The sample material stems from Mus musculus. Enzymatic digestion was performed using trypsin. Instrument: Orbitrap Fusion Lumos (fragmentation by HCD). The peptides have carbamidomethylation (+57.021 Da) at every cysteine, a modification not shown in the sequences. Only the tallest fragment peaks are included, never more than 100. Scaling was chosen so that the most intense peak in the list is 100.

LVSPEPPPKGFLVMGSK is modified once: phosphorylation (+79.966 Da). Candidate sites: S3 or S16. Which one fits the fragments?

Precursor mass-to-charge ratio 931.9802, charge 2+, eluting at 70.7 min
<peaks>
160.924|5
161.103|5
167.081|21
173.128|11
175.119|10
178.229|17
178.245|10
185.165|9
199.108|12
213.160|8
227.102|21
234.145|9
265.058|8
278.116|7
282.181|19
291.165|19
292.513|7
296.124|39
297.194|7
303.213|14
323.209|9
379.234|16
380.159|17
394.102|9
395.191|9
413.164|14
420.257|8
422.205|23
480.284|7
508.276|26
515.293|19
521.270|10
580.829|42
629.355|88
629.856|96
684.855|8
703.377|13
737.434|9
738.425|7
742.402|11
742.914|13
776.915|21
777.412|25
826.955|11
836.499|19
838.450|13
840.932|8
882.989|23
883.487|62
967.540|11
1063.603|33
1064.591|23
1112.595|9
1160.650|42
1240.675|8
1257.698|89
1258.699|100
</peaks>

Looking at y12²⁺ at 629.355, y11 at 1160.650 and y12 at 1257.698, the match is with S3, not with S16. Assigned site S3: LVS(ph)PEPPPKGFLVMGSK.

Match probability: 0.99
Interpreted peaks: a2 at 185.165 | internal PE-CO at 199.108 | b2 at 213.160 | internal PE at 227.102 | y2 at 234.145 | internal S(ph)P at 265.058 | b3-H3PO4 at 282.181 | y3 at 291.165 | internal PPK at 323.209 | b4-H3PO4 at 379.234 | b3 at 380.159 | internal S(ph)PE at 394.102 | internal PPPK at 420.257 | y4 at 422.205 | b5-H3PO4 at 508.276 | y5 at 521.270 | y11²⁺ at 580.829 | y12²⁺ at 629.355 | y12²⁺ 13C at 629.856 | y14²⁺ at 742.402 | y15-H3PO4²⁺ at 776.915 | y15-H3PO4²⁺ 13C at 777.412 | y8 at 838.450 | parent-H3PO4²⁺ at 882.989 | y10 at 1063.603 | y11 at 1160.650 | y12-NH3 at 1240.675 | y12 at 1257.698 | y12 13C at 1258.699